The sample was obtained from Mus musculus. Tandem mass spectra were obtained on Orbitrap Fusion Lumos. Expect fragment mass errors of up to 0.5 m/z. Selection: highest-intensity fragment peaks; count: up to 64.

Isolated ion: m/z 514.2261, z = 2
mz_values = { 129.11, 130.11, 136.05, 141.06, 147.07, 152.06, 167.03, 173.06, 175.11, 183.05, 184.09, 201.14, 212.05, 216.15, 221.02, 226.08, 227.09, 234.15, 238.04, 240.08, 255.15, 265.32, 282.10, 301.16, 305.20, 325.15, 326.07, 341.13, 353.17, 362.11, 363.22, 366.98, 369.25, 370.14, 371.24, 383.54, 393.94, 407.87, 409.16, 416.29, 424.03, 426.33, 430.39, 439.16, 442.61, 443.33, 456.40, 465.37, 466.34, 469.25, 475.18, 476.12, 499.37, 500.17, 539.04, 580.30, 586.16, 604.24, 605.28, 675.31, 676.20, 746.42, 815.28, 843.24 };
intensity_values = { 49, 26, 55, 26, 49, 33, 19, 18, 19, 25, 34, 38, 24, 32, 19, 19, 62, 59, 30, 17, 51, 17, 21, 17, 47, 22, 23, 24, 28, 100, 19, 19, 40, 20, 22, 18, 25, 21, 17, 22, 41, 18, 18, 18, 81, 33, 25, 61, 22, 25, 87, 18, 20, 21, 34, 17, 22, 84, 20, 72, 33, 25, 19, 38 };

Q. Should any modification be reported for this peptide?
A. Yes. To be listed: phosphorylation on S2.

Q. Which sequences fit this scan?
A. {"NS[+79.9663]AAELGASK": "near certain, 99%"}

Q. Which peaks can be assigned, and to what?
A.
y1-H2O 129.11
y1 147.07
b2-H3PO4 184.09
y2 234.15
y5^2 238.04
b3-H3PO4 255.15
b2 282.10
y3 305.20
b4-H3PO4 326.07
b3 353.17
y4 362.11
y4 M+1 363.22
b4 424.03
p-H3PO4^2 465.37
y5 475.18
y5 M+1 476.12
y6 604.24
y6 M+1 605.28
y7 675.31
y7 M+1 676.20
y8 746.42
y9-H3PO4 815.28

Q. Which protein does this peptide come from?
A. SH2 domain-containing adapter protein E (She, Q8BSD5), residues 79 to 88.